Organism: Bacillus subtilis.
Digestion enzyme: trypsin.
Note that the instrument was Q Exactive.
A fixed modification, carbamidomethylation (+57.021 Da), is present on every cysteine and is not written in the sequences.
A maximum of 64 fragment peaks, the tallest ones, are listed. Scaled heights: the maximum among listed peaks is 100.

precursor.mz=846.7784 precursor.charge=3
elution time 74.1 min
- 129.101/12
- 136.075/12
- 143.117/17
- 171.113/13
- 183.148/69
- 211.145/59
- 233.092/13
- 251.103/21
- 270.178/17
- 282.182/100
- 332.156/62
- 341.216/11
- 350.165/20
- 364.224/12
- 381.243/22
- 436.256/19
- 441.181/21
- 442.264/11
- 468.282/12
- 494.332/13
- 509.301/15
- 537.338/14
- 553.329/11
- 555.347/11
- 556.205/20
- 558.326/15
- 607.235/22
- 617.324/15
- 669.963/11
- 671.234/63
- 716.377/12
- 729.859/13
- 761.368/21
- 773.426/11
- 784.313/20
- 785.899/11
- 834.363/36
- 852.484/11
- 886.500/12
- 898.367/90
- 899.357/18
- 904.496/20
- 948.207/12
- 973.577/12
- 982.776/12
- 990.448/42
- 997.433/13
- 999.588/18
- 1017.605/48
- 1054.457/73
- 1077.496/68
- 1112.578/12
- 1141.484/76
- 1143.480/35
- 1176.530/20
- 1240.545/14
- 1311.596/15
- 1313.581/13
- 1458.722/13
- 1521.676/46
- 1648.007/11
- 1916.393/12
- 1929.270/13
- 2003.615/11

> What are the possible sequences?
YSVLTAVGLLPIAVSGVNIDDM[Oxidation]M[Oxidation]K
Est. probability: 99%

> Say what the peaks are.
y1-H2O 129.101 | imm(Y) 136.075 | internal AV-CO 143.117 | internal AV 171.113 | internal LP-CO 183.148 | internal LP 211.145 | b2-H2O 233.092 | b2 251.103 | internal VGL 270.178 | internal PIA 282.182 | b3-H2O 332.156 | internal AVGL 341.216 | b3 350.165 | y3 441.181 | internal PIAVS 468.282 | y4 556.205 | y5-CH4SO 607.235 | b6-H2O 617.324 | y5 671.234 | y14²⁺ 761.368 | b8-H2O 773.426 | y6 784.313 | y7-CH4SO 834.363 | b9-H2O 886.500 | y7 898.367 | b9 904.496 | y9-CH4SO 990.448 | y8 997.433 | b10-H2O 999.588 | b10 1017.605 | y9 1054.457 | y10 1141.484 | y11 1240.545 | y12 1311.596

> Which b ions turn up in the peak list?
b2, b3, b9 and b10.

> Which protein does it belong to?
Glucose-6-phosphate isomerase (pgi, P80860), residues 208 to 231.